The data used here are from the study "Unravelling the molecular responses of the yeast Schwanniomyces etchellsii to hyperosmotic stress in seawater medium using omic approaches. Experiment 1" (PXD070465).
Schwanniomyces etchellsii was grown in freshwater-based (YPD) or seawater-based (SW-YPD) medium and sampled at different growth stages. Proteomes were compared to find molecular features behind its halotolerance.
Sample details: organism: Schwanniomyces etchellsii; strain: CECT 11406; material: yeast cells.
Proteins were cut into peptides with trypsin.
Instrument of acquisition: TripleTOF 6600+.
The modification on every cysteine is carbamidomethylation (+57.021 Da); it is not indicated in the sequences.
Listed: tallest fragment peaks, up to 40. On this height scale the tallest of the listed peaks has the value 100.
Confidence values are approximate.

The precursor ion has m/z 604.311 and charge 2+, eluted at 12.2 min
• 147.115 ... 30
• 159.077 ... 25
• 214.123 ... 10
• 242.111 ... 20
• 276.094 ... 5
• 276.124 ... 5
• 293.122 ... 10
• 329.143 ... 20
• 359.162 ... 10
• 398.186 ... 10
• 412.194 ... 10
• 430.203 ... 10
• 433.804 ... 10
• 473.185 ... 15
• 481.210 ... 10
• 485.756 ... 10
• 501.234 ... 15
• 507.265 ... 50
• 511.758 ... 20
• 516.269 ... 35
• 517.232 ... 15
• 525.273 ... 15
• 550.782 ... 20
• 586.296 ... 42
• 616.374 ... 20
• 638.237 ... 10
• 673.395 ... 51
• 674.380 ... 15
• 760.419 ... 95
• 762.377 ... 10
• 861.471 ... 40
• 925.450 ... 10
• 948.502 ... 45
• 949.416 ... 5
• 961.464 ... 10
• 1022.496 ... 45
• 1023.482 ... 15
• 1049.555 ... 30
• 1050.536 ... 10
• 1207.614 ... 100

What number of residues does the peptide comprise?
It contains 13 residues.

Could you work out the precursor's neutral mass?
Applying (m/z − 1.00728) × 2 yields 1206.607 Da.

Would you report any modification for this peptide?
No modifications to list.

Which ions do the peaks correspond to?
{"147.115": "y1", "159.077": "b2", "242.111": "b3-H2O", "329.143": "b4-H2O", "430.203": "b5-H2O", "516.269": "y11-H2O(2+)", "517.232": "b6-H2O", "525.273": "y11(2+)", "616.374": "y6", "673.395": "y7", "760.419": "y8", "861.471": "y9", "948.502": "y10", "1049.555": "y11"}

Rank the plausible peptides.
ASTSTSGAGDLLK
Estimated confidence: high, 99%

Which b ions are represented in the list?
b2.

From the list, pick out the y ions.
y1, y6, y7, y8, y9, y10 and y11.

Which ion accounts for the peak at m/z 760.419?
m/z 760.419 represents y8, namely the last 8 residues (SGAGDLLK), charge 1+.